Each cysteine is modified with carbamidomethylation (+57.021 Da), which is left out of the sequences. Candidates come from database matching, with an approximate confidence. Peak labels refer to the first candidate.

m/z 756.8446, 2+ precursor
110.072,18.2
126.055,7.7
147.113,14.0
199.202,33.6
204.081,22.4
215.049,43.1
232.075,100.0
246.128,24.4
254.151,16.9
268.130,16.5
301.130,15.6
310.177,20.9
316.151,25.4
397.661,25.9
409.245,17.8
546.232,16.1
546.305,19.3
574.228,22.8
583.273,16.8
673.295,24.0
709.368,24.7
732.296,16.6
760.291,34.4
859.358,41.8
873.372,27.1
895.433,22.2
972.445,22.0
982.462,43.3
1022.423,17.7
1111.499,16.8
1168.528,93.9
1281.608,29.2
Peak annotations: {"147.113": "y1", "310.177": "y2", "409.245": "y3", "546.305": "y4", "709.368": "y5", "895.433": "y7", "982.462": "y8", "1111.499": "y9", "1168.528": "y10", "1281.608": "y11", "232.075": "b2", "204.081": "a2", "301.130": "int. YH", "110.072": "imm. H"}
Suggested sequence: ACLGESGEYHVYK (99%)
Modified residues: only the fixed ones; Calculated mass: 1511.6715 Da; Precursor mass error: +2.1 ppm; Share of listed intensity explained: 51%; Bond coverage: 10 of 12; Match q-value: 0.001; Measured neutral mass: 1511.675 Da; Stretches of unproven order: A1-C2, G7-E8

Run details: Sample: Rattus norvegicus. Sample details: method: nanoLC-MS/MS, data-dependent acquisition, label-free. Enzyme used for proteolysis: trypsin.